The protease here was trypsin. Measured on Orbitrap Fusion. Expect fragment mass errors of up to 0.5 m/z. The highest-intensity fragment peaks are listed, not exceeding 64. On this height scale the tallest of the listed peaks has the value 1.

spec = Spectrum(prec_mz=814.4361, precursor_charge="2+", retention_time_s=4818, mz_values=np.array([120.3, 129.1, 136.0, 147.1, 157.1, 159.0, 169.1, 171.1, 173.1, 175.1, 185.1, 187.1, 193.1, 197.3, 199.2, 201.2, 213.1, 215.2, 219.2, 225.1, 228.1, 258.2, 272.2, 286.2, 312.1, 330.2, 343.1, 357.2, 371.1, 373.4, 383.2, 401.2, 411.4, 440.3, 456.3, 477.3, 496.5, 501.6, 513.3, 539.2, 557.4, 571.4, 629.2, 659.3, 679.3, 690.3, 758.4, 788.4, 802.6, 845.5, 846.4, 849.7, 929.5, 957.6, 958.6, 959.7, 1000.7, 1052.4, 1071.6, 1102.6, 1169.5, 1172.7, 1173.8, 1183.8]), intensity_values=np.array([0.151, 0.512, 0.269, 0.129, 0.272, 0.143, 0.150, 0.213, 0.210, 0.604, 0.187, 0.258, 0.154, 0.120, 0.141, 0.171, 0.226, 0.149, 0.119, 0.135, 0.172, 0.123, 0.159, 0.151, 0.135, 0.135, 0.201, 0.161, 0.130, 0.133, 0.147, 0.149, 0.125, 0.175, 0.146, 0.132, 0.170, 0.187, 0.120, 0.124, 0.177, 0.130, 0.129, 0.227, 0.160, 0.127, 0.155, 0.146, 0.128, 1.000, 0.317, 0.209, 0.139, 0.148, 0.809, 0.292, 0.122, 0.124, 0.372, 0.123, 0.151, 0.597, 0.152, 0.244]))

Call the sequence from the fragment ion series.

Precursor neutral mass is 1626.858 Da (m/z 814.4361, charge state 2+).

In the y series, reading runs from the C-terminus and begins at water plus a proton (19.018):
y1 175.1: +156.1 = R
y(n) 659.3: +484.2 = an open gap
y(n) 788.4: +129.1 = E
y(n) 845.5: +57.1 = G
y(n) 958.6: +113.1 = L/I
y(n) 1071.6: +113.0 = L/I
y(n) 1172.7: +101.1 = T
From the end of the y ladder to the whole peptide (MH+): 455.2 = an open gap

b ions, from the N-terminus, starting at a proton (1.007):
b(n) 157.1: +156.1 = a gap that may be R, or G + V (this step gives no order)
b(n) 228.1: +71.0 = A
b(n) 343.1: +115.0 = D
b(n) 456.3: +113.2 = L/I
b(n) 557.4: +101.1 = T

From these steps alone: <gap 156.1>ADLTLLGE<gap 484.2>R. L is written for L/I.

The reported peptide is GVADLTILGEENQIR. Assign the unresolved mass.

156.1 = GV (calculated 156.090)
484.2 = ENQI (calculated 484.228)
Peptide mass: 1626.858 Da (calculated).

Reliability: almost certain, 99%
Peaks accounted for: 129.1 [a2]; 157.1 [b2]; 175.1 [y1]; 228.1 [b3]; 343.1 [b4]; 456.3 [b5]; 513.3 [y4-NH3]; 539.2 [b6-H2O]; 557.4 [b6]; 659.3 [y5]; 788.4 [y6]; 845.5 [y7]; 846.4 [y7 13C]; 958.6 [y8]; 959.7 [y8 13C]; 1071.6 [y9]; 1172.7 [y10]; 1173.8 [y10 13C]